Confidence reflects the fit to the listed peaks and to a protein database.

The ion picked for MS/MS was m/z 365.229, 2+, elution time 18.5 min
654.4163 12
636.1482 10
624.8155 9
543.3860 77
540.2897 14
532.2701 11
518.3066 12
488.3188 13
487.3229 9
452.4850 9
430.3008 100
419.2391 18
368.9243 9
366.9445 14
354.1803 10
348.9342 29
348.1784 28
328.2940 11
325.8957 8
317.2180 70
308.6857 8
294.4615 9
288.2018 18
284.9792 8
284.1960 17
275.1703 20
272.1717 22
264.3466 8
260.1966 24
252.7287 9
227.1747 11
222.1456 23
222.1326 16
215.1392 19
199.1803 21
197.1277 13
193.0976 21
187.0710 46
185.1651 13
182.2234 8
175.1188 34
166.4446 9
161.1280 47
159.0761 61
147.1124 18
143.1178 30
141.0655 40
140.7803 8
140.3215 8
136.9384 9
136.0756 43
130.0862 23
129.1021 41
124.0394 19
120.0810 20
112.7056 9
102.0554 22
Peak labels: 147.1124 is y1 +K | 317.2180 is y3 +LG | 430.3008 is y4 +L | 543.3860 is y5 +I | 187.0710 is b2 +AD | 129.1021 is y1-H2O | 130.0862 is y1-NH3 | 159.0761 is a2 | 284.1960 is int LLG
Possible sequences:
* ADILLGK (prob. 0.85)
* none of these (prob. 0.15)
Modified residues: none; Formula: C33H60N8O10; Monoisotopic mass: 728.4432 Da; Explained intensity: 36%; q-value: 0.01; Protein's organism: Homo sapiens

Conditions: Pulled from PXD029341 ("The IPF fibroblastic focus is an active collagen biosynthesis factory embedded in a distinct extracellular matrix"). The sample was taken from Homo sapiens. The sample: material: lung tissue, laser capture microdissected; clinical group: idiopathic pulmonary fibrosis. The digestion used trypsin. Mass spectrometer: Q Exactive HF. Fragmentation method: HCD.